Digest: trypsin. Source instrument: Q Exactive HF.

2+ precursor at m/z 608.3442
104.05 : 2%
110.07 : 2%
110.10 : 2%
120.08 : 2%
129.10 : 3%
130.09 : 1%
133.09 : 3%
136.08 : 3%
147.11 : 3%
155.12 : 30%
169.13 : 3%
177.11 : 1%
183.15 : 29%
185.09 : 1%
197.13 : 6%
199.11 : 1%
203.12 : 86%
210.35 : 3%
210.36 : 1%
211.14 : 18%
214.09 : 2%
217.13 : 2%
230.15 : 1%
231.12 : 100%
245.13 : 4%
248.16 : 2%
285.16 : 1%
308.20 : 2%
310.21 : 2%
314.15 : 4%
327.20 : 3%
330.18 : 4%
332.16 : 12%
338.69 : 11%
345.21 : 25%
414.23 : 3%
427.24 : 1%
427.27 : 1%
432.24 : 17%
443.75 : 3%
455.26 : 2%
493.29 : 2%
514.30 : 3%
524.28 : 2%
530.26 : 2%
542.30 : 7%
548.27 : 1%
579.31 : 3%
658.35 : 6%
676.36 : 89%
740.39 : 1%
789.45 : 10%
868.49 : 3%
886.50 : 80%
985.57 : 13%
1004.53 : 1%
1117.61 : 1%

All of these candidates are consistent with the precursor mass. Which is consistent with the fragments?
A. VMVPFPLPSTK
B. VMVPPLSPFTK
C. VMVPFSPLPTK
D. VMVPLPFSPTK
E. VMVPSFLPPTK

The answer is D. Count of matched b and y ions: 11 for A, 12 for B, 11 for C, 15 for D and 11 for E.

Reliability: confident
Matched peaks:
104.05 → imm(M)
120.08 → imm(F)
129.10 → y1-H2O
130.09 → y1-NH3
147.11 → y1
169.13 → internal VP-CO
183.15 → internal PL-CO
185.09 → internal SP
197.13 → internal VP
199.11 → internal PT
203.12 → a2
211.14 → internal PL
217.13 → internal PF-CO
230.15 → y2-H2O
231.12 → b2
245.13 → internal PF
248.16 → y2
308.20 → internal PLP
310.21 → internal VPL
314.15 → internal PFS-H2O
327.20 → y3-H2O
330.18 → b3
332.16 → internal PFS
338.69 → y6^2
345.21 → y3
414.23 → y4-H2O
427.24 → b4
432.24 → y4
443.75 → y8^2
455.26 → internal PLPF
493.29 → y9^2
530.26 → internal PFSPT
542.30 → internal PLPFS
579.31 → y5
658.35 → y6-H2O
676.36 → y6
789.45 → y7
868.49 → y8-H2O
886.50 → y8
985.57 → y9